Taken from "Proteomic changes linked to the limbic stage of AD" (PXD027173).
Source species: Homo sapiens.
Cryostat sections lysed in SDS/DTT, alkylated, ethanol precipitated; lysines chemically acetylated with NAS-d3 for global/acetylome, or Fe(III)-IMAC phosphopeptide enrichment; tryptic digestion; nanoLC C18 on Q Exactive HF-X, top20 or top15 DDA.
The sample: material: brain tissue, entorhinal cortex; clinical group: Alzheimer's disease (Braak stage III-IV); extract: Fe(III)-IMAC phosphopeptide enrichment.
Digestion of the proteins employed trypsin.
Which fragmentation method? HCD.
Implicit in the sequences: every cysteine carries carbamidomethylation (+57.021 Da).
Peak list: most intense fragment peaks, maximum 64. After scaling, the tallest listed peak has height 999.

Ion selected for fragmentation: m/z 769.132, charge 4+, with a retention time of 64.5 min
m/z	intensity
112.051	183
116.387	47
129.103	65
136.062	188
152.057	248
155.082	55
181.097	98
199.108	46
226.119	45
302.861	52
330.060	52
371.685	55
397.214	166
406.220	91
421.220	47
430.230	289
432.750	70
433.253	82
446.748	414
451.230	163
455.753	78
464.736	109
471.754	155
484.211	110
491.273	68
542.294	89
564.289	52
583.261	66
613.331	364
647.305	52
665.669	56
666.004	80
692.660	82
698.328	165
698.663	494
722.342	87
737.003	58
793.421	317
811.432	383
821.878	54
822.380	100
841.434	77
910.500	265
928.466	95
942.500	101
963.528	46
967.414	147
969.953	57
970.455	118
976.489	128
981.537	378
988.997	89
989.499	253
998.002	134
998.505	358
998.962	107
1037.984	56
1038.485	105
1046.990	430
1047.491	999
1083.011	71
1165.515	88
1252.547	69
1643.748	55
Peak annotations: y(4) (430.230); y(9) (967.414); y(9)^2 (484.211); y(11) +PT (1165.515); y(11)^2 (583.261); y(12) +S (1252.547); y(16)^2 (821.878); y(19)^2 +PAQ (969.953); y(21)^2 +PG (1046.990); y(21)^3 (698.328); b(6) (542.294); b(7) +A (613.331); b(9) +PT (811.432); b(9)^2 (406.220); b(10) +V (910.500); b(10)^2 (455.753); b(11) +A (981.537); b(11)^2 (491.273); b(18)^2 (793.421); y(1)-H2O (129.103); y(21)-H3PO4^2 (998.002); y(21)-H2O^2 (1037.984); y(21)-NH3^2 (1038.485); b(9)-H2O^2 (397.214); b(10)-H2O^2 (446.748); b(11)-H2O (963.528); int(PG) (155.082); int(PT-H2O) (181.097); int(PT) (199.108); int(QP) (226.119); int(HVSP) (421.220); int(PGPAQ) (451.230); y(16)^2 iso1 (822.380); y(19)^2 iso1 (970.455); y(21)^2 iso1 (1047.491)
Call: KAEAAAAPTVAPGPAQPGHVSPTPATTS(ph)PGEK [0.60] / KAEAAAAPTVAPGPAQPGHVSPTPAT(ph)TSPGEK [0.15] / KAEAAAAPTVAPGPAQPGHVSPTPATT(ph)SPGEK [0.15]
The fragments leave the site open.
Protein match: Numb-like protein (NUMBL, Q9Y6R0)
Location: 243-274
Species: Homo sapiens